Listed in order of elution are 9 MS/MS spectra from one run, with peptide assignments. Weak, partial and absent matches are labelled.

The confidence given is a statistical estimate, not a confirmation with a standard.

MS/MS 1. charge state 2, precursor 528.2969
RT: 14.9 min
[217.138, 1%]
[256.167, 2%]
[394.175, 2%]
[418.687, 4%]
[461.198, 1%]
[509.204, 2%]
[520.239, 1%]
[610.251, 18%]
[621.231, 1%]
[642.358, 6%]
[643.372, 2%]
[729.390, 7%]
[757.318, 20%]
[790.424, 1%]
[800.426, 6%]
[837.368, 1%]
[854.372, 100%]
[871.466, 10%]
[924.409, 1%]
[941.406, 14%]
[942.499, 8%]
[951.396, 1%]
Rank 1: LAAASPQ(deam)GALR
Reliability: good, 90%
Calculated monoisotopic mass: 1054.5771 Da | Error: +2.0 ppm | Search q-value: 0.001
Annotation:
| m/z | ion |
|---|---|
| 642.358 | y6 |
| 729.390 | y7 +S |
| 800.426 | y8 +A |
| 871.466 | y9 +A |
| 942.499 | y10 +A |
| 256.167 | b3 +LAA |

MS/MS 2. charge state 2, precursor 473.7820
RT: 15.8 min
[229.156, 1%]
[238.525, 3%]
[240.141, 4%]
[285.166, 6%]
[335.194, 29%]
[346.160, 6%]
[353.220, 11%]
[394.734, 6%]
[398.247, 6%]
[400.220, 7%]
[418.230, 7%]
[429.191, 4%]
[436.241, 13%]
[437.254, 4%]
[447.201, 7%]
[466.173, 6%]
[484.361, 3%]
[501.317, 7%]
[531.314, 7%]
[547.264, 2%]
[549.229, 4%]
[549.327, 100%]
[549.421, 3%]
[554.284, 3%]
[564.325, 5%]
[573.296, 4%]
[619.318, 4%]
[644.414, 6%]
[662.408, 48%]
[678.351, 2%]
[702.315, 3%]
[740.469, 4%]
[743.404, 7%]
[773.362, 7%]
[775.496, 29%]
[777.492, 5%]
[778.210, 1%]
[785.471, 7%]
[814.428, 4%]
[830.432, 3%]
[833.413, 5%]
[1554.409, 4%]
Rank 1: GNLIITTSK
Reliability: firm, 99%
Calculated monoisotopic mass: 945.5495 Da | Error: -0.1 ppm | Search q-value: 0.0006
Annotation:
| m/z | ion |
|---|---|
| 335.194 | y3 +TSK |
| 436.241 | y4 +T |
| 549.327 | y5 +I |
| 662.408 | y6 +I |
| 775.496 | y7 +L |
| 418.230 | y4-H2O |
| 531.314 | y5-H2O |

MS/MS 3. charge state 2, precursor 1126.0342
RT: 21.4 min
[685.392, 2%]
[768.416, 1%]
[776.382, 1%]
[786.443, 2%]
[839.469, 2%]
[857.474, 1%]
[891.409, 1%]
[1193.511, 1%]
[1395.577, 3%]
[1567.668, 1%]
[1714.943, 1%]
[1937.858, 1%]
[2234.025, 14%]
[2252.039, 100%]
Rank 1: LTVTAAQTANSC(cam)AADGN(deam)GIADTK
Reliability: fair, 80%
Annotation:
| m/z | ion |
|---|---|
| 776.382 | y8 |
| 891.409 | y9 +D |
| 1193.511 | y12 +C(cam)AA |
| 1937.858 | y20 |
| 685.392 | b7 |
| 786.443 | b8 +T |
| 857.474 | b9 +A |
| 839.469 | b9-H2O |

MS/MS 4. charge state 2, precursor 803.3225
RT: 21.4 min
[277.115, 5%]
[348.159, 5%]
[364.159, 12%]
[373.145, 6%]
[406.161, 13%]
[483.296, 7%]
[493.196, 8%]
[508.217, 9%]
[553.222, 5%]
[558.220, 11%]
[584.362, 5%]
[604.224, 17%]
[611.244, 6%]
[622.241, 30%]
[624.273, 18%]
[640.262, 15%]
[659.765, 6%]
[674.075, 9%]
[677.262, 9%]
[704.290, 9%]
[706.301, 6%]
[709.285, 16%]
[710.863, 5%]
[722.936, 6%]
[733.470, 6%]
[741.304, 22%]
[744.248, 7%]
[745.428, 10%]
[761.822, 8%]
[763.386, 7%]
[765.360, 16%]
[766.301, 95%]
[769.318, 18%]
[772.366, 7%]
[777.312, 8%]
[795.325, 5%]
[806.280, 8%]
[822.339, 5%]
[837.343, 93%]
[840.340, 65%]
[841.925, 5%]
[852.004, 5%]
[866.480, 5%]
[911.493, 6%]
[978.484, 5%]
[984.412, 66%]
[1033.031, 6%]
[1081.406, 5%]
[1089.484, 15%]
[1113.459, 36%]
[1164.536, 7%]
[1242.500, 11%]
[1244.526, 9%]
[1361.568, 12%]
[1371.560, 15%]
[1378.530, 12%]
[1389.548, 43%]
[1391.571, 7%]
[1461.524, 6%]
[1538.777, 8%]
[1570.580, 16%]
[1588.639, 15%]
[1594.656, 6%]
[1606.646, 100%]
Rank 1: SEFEEFAGSDDAC(pam)K
Reliability: fair, 70%
Annotation:
| m/z | ion |
|---|---|
| 709.285 | y6 |
| 766.301 | y7 +G |
| 837.343 | y8 +A |
| 1113.459 | y10 +EF |
| 1242.500 | y11 +E |
| 1389.548 | y12 +F |
| 493.196 | b4 |
| 622.241 | b5 +E |
| 769.318 | b6 +F |
| 840.340 | b7 +A |
| 984.412 | b9 +GS |
| 1371.560 | y12-H2O |
| 604.224 | b5-H2O |
| 822.339 | b7-H2O |
| 1081.406 | b10-H2O |
| 348.159 | int EFA |
| 406.161 | int EFE |

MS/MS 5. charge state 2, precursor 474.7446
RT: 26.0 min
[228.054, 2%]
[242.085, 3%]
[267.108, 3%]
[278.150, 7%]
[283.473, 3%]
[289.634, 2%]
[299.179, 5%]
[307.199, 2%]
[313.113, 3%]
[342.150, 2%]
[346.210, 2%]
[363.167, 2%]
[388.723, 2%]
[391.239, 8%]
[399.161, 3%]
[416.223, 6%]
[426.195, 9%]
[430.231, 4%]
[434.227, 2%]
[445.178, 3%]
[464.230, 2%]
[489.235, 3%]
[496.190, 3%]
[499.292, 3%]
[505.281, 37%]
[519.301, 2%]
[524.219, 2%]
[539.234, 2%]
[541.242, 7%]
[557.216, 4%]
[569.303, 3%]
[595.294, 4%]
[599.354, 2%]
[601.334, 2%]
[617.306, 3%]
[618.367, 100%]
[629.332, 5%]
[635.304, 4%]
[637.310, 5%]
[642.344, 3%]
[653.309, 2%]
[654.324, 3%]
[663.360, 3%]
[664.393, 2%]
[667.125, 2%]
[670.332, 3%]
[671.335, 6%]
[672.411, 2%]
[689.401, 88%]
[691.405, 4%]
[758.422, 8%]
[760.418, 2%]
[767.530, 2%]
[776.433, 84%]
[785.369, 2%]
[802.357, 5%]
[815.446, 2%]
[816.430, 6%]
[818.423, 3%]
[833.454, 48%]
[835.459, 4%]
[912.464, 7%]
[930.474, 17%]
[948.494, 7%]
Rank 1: N(deam)GSALNLMK
Reliability: firm, 99%
Calculated monoisotopic mass: 947.4746 Da | Error: +0.0 ppm | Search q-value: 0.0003
Annotation:
| m/z | ion |
|---|---|
| 278.150 | y2 +MK |
| 391.239 | y3 +L |
| 505.281 | y4 +N |
| 618.367 | y5 +L |
| 689.401 | y6 +A |
| 776.433 | y7 +S |
| 388.723 | y7(2+) |
| 833.454 | y8 +G |
| 671.335 | b7 |
| 601.334 | y5-NH3 |
| 758.422 | y7-H2O |
| 815.446 | y8-H2O |
| 816.430 | y8-NH3 |
| 313.113 | b4-H2O |
| 426.195 | b5-H2O |

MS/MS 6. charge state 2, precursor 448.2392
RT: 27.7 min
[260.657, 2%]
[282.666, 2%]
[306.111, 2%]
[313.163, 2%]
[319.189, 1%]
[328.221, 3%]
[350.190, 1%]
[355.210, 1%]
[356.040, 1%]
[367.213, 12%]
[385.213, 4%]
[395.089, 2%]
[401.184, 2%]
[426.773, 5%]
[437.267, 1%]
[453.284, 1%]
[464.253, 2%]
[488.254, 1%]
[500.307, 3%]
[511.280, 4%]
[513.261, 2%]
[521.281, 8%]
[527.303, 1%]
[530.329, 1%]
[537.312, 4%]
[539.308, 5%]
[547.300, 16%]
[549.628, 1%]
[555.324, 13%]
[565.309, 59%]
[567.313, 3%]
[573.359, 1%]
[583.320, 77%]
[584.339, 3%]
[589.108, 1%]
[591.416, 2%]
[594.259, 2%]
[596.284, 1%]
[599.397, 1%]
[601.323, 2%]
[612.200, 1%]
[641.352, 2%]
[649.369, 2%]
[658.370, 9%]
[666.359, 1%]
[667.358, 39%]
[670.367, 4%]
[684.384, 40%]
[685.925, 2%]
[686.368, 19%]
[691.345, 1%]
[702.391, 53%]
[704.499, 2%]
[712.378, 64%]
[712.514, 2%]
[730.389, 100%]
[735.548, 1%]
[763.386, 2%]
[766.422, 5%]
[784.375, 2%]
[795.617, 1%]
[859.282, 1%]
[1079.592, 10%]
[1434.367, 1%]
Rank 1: EVRPTFF
Reliability: firm, 99%
Calculated monoisotopic mass: 894.4600 Da | Error: +4.3 ppm | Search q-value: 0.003
Annotation:
| m/z | ion |
|---|---|
| 667.358 | y5 |
| 766.422 | y6 +V |
| 385.213 | b3 +EVR |
| 583.320 | b5 +PT |
| 730.389 | b6 +F |
| 367.213 | b3-H2O |
| 565.309 | b5-H2O |
| 712.378 | b6-H2O |
| 555.324 | a5 |
| 702.391 | a6 |
| 355.210 | int RPT |

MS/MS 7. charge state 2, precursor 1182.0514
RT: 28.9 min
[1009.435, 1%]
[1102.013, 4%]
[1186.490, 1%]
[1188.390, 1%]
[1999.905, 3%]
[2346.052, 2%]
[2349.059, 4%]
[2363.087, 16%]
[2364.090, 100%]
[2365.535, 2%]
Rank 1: SGTTPLYLSSAVNYDTNANSC(cam)K
Reliability: tentative, 60%
Annotation:
| m/z | ion |
|---|---|
| 1186.490 | y10 |
| 1999.905 | y18-NH3 |
| 2363.087 | precursor |

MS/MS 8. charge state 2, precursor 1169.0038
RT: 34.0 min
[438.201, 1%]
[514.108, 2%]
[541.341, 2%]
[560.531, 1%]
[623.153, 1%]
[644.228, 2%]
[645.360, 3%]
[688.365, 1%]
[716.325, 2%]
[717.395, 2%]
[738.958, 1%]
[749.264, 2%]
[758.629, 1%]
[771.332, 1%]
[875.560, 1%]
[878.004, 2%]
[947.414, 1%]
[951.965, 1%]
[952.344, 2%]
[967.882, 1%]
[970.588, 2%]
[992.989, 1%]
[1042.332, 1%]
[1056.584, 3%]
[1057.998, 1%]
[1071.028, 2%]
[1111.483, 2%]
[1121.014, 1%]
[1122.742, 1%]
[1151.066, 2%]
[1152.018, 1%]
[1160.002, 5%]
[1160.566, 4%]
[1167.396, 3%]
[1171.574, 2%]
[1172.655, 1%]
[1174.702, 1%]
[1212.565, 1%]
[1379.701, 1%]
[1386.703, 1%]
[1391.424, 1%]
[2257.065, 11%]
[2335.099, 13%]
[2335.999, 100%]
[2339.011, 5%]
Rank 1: unknown

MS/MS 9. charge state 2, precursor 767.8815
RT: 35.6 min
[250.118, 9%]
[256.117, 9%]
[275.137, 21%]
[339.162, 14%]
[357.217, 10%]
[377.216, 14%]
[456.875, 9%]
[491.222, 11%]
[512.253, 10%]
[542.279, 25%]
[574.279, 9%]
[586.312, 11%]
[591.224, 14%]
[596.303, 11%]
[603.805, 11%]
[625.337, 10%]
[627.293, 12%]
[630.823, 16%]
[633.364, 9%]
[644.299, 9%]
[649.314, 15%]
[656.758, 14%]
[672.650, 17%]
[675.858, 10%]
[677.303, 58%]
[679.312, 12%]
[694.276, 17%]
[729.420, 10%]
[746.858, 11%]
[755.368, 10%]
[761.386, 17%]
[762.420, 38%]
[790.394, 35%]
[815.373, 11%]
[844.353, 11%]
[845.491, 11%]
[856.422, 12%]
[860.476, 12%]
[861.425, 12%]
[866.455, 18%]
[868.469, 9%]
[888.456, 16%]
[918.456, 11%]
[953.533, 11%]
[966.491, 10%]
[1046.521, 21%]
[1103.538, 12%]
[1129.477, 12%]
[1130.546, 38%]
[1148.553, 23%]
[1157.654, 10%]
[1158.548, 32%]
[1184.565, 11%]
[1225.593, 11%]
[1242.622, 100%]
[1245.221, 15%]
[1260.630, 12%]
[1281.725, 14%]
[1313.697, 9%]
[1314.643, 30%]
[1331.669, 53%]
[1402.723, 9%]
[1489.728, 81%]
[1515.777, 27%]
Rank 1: NYVNWIQQTIAAN
Reliability: firm, 99%
Calculated monoisotopic mass: 1533.7576 Da | Error: -6.0 ppm | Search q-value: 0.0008
Annotation:
| m/z | ion |
|---|---|
| 275.137 | y3 +AAN |
| 491.222 | b4 |
| 677.303 | b5 +W |
| 790.394 | b6 +I |
| 918.456 | b7 +Q |
| 1046.521 | b8 +Q |
| 1260.630 | b10 +TI |
| 1331.669 | b11 +A |
| 1402.723 | b12 +A |
| 1130.546 | b9-NH3 |
| 1242.622 | b10-H2O |
| 1313.697 | b11-H2O |
| 1314.643 | b11-NH3 |
| 250.118 | a2 |
| 649.314 | a5 |
| 357.217 | int TIAA |
| 542.279 | int NWIQ |

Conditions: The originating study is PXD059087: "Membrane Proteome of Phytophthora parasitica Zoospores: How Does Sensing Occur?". The biological source of the sample is Phytophthora nicotianae. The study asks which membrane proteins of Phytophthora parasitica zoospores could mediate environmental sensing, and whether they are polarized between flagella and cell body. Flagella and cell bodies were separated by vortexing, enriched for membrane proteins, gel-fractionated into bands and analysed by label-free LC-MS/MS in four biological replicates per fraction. Sample details: material: zoospore cell body membrane fraction; time: zoospore stage; medium: V8 liquid medium, then 2% water agar for 7 days, zoospores released in water; extract: membrane-enriched (Mem-PER), SDS-PAGE gel band in-gel tryptic digest. Digestion was done with trypsin. Instrument used: timsTOF Pro.